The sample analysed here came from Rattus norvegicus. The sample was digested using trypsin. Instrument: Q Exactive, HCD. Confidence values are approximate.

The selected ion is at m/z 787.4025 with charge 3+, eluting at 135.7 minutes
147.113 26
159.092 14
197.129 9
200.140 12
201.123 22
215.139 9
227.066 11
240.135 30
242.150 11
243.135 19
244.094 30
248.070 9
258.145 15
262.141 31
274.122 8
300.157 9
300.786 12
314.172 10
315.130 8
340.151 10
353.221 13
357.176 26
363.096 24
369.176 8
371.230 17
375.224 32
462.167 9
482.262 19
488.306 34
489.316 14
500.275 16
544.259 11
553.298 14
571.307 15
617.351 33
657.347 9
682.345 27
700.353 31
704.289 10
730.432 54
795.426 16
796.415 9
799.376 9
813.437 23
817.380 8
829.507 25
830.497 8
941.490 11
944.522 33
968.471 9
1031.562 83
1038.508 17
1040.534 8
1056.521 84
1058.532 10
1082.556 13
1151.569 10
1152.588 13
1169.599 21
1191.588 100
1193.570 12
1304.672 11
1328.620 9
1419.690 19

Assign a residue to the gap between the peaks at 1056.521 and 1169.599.
Gap 113.078: leucine or isoleucine (L/I), residue mass 113.084.

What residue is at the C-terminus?
Lysine (K)

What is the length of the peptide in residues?
Length: 20 residues.

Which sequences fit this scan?
#1 EKIEAELQDIC(+57.02)SDVLELLDK (confidence 99%)

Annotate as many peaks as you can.
147.113 (y1); 215.139 (internal-IE-CO); 240.135 (b2-H2O); 242.150 (internal-LQ); 243.135 (internal-IE); 244.094 (internal-QD); 248.070 (internal-C(+57.02)S); 258.145 (b2); 262.141 (y2); 274.122 (internal-IC(+57.02)); 314.172 (internal-IEA); 353.221 (b3-H2O); 357.176 (internal-LQD); 363.096 (internal-C(+57.02)SD); 371.230 (b3); 375.224 (y3); 462.167 (internal-C(+57.02)SDV); 482.262 (b4-H2O); 488.306 (y4); 500.275 (b4); 553.298 (b5-H2O); 571.307 (b5); 617.351 (y5); 682.345 (b6-H2O); 700.353 (b6); 730.432 (y6); 795.426 (b7-H2O); 796.415 (b7-NH3); 813.437 (b7); 829.507 (y7); 941.490 (b8); 944.522 (y8); 1031.562 (y9); 1038.508 (b9-H2O); 1056.521 (b9); 1152.588 (b10-NH3); 1169.599 (b10); 1191.588 (y10); 1304.672 (y11); 1419.690 (y12)

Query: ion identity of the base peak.
Ion y10 is the peak at m/z 1191.588: the last 10 residues (CSDVLELLDK), charge 1+.

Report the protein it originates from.
14-3-3 protein beta/alpha (Ywhab, P35213), residues 86 to 105.